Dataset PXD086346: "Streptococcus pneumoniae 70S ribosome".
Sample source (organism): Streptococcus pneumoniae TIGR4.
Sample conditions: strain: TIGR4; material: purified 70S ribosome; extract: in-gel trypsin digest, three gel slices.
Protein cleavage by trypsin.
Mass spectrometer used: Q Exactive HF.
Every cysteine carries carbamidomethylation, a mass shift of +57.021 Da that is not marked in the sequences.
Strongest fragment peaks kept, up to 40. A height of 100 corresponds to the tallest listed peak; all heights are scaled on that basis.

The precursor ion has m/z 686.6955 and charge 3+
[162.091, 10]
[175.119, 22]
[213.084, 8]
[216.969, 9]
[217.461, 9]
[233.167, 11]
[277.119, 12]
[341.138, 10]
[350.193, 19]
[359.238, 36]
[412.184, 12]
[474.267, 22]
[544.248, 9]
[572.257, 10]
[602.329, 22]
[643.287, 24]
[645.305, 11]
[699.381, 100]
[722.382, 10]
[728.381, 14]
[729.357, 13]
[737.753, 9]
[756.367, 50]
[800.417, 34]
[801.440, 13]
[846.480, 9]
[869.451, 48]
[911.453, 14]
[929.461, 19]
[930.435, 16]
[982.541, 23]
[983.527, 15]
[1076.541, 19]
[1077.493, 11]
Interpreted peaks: 175.119 = y(1) +R | 359.238 = y(3) +AL | 474.267 = y(4) +D | 602.329 = y(5) +Q | 699.381 = y(6) +P | 350.193 = y(6)²⁺ | 800.417 = y(7) +T | 929.461 = y(8) +E | 1076.541 = y(9) +F | 572.257 = b(5) | 643.287 = b(6) +A | 756.367 = b(7) +L | 869.451 = b(8) +I | 982.541 = b(9) +L | 911.453 = y(8)-H2O | 544.248 = a(5) | 277.119 = internal-FE | 412.184 = internal-PQDA
Peptide call: FGETHALILFETPQDALR
Probability correct: 99%
Modified residues: none
Matched intensity: 74%
Cleavages seen: 12 of 17
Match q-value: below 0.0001
Protein match: PTS system mannose-specific EIIAB component (manL, A0A0H2UN99)
Protein positions: 243-260
Observed mass: 2057.065 Da
Stretches of unproven order: F1-H5, A16-L17